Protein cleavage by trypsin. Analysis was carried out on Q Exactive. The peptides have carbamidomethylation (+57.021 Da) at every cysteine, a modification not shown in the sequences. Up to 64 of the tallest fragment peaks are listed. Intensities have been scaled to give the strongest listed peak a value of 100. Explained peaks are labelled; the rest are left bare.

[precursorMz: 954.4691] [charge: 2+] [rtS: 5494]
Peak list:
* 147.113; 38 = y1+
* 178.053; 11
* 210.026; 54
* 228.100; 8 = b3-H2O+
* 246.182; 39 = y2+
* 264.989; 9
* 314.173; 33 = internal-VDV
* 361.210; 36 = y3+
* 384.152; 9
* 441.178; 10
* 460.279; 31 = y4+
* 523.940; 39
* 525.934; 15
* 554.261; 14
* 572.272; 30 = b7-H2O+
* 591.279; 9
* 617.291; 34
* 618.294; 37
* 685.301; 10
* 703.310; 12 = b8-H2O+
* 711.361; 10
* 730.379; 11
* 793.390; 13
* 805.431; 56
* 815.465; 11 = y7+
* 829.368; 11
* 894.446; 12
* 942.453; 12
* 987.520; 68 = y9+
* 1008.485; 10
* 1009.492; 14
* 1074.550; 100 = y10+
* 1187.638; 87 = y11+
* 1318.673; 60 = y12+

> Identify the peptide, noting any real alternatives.
GSTSSGLMLSGDQNIVDVK
P(correct): 0.99
Not ruled out: nothing close

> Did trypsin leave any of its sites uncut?
Missed cleavages: none.